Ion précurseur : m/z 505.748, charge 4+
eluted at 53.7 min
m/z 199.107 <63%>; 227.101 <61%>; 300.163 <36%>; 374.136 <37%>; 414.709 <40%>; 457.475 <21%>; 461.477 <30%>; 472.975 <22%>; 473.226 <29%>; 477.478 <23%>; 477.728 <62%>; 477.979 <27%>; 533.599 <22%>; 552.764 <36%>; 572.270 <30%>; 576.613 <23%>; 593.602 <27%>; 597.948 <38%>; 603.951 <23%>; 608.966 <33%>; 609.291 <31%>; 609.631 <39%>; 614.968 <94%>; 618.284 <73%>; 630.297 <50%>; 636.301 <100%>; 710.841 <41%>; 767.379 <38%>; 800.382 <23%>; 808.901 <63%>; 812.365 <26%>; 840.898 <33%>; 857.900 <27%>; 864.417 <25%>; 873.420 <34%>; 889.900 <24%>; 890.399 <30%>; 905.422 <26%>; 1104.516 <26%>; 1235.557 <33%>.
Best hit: LPEM[Oxidation]LK[Carbamidomethyl]MFEDRLC[Carbamidomethyl]HK
Confidence: high
Elemental formula: C87H142N24O25S3
Theoretical neutral mass: 2018.9740 Da
Matched intensity: 41%
Backbone bonds with an ion: 8 of 14
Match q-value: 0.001
Organism: Schistosoma japonicum
Neutral mass: 2018.963 Da
Order taken from the database: F8-E9, D10-K15
Peak identities: 374.136: PEM[Oxidation] internal, 414.709: y6++, 477.478: y14++++, 552.764: y8++, 603.951: y13+++, 618.284: y9++, 636.301: y14+++, 710.841: y10++, 767.379: y11++, 808.901: y12-CH4SO++, 840.898: y12++, 873.420: y13-CH4SO++, 905.422: y13++, 1104.516: y8, 1235.557: y9

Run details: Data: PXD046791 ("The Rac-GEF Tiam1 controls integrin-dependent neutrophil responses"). The sample analysed here came from Mus musculus. Sample conditions: material: neutrophils; treatment: fMLP; bait GST-Rac1-G15A; extract: GST-Rac1-G15A pull-down, high-pH reversed-phase fractions. Cleavage enzyme: trypsin. These are HCD spectra acquired on Orbitrap Fusion Lumos.